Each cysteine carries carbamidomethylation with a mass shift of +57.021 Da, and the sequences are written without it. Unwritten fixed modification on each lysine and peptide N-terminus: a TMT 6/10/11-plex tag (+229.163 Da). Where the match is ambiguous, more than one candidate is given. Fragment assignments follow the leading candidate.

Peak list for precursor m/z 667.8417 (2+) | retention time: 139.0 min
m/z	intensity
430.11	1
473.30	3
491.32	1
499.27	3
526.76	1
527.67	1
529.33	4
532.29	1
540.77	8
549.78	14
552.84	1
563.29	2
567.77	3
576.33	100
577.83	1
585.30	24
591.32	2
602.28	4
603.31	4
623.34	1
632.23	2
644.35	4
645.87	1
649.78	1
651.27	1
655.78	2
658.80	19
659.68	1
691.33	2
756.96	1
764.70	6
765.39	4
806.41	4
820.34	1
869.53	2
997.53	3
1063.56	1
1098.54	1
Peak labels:
| m/z | ion |
|---|---|
| 691.33 | y6+ |
| 806.41 | y7+ +D |
| 529.33 | b3+ +EAV |
| 644.35 | b4+ +D |
| 997.53 | b7+ +PQQ |
| 1098.54 | b8+ +T |
| 576.33 | y5-H2O+ |
| 658.80 | parent-H2O++ |
Proposed sequence: EAVDPQQTAF
Probability correct: 0.99
Modifications: only the fixed ones
Formula: C56[13C]4H92N13[15N]O20
Matched intensity: 58%
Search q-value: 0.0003
Source protein: Phosphoacetylglucosamine mutase (Pgm3, A6I1U8)
Location: 113-122
Neutral mass: 1333.669 Da

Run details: Derived from Rattus norvegicus. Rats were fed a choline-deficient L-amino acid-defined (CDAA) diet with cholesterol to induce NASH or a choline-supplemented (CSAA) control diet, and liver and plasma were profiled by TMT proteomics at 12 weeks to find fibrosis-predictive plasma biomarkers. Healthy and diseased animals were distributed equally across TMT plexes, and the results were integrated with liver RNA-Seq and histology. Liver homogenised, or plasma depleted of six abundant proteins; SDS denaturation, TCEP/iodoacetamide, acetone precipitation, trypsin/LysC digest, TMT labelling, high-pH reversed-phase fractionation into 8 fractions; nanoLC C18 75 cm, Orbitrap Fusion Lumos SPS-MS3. Conditions of this sample: strain: Han Wistar (RjHan:WI); time: 12 weeks on diet; diet: CDAA and CSAA animals mixed in one TMT plex. The protease here was trypsin. Mass spectrometer: Orbitrap Fusion Lumos. Fragmentation method: CID. MS2 resolution: low (0.5 m/z tolerance).